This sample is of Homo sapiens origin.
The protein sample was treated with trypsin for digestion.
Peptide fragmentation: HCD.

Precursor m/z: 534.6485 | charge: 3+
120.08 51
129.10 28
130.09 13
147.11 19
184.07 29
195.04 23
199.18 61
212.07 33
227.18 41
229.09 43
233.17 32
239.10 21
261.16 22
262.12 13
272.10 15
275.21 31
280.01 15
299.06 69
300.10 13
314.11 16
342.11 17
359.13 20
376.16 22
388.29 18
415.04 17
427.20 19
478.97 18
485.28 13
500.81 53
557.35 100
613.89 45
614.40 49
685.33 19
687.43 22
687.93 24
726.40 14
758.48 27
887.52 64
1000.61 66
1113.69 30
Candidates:
  NNFILLEEQLIKK, 99%
Modified residues: none | Chemical formula: C74H124N18O21 | Bonds covered: 9 of 12 | Observed mass: 1600.924 Da
Peaks accounted for: immonium F (120.08), y1-H2O (129.10), y1-NH3 (130.09), y1 (147.11), int(IL-CO) (199.18), b2-NH3 (212.07), int(IL) (227.18), b2 (229.09), int(FI-CO) (233.17), int(FI) (261.16), int(NF) (262.12), y2 (275.21), b3-NH3 (359.13), b3 (376.16), y3 (388.29), y8 2+ (500.81), y9 2+ (557.35), y10 2+ (613.89), y10 2+ M+1 (614.40), y11 2+ (687.43), y11 2+ M+1 (687.93), y6 (758.48), y7 (887.52), y8 (1000.61), y9 (1113.69)